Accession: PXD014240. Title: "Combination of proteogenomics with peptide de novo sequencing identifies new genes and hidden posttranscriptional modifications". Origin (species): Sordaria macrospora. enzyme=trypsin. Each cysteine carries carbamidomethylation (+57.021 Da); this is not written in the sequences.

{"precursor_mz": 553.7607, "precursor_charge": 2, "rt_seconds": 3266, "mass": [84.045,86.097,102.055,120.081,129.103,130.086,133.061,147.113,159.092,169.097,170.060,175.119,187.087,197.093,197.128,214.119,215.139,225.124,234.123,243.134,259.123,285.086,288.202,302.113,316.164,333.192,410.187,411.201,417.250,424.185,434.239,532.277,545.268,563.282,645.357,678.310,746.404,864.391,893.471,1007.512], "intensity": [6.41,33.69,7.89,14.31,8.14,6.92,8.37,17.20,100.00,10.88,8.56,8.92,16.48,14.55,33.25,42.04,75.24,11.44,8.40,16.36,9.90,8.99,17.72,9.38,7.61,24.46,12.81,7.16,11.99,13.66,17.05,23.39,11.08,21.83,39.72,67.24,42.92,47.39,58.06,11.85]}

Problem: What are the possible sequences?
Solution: ELWDETWK (prob. 0.99)

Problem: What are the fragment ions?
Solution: 147.113: y1, 333.192: y2, 434.239: y3, 563.282: y4, 678.310: y5, 864.391: y6, 243.134: b2, 129.103: y1-H2O, 130.086: y1-NH3, 316.164: y2-NH3, 545.268: y4-H2O, 424.185: y6-NH3++, 225.124: b2-H2O, 411.201: b3-H2O, 102.055: a1, 215.139: a2, 302.113: int(WD), 84.045: imm E-H2O, 86.097: imm L/I, 159.092: imm W
Likely also present: VNFTIDEIR, 2+, precursor 553.80. Ions: 175.119: y1, 214.119: b2, 288.202: y2, 645.357: y5, 746.404: y6, 893.471: y7, 1007.512: y8